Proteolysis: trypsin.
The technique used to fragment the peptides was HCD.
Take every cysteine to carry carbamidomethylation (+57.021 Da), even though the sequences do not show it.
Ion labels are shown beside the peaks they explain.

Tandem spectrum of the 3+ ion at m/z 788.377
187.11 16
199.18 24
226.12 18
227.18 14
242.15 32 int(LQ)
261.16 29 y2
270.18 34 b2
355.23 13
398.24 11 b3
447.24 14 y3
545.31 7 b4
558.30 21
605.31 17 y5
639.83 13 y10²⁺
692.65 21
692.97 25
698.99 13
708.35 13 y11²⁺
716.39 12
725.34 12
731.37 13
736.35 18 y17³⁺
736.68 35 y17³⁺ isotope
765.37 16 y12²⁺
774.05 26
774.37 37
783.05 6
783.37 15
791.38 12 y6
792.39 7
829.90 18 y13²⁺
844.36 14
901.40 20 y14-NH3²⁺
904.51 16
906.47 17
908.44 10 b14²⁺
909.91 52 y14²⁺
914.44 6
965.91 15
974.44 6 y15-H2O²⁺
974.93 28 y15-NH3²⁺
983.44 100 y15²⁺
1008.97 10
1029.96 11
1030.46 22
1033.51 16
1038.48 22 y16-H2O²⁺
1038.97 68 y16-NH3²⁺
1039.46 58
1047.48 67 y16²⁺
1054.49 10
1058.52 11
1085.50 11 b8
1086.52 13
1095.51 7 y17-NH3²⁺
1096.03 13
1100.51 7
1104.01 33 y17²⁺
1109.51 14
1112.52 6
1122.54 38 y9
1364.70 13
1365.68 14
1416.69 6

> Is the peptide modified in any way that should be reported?
Yes, namely carbamylation on the N-terminus.

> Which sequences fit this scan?
* (carb)-LLQFCENHRPAYWGTWNK, 99%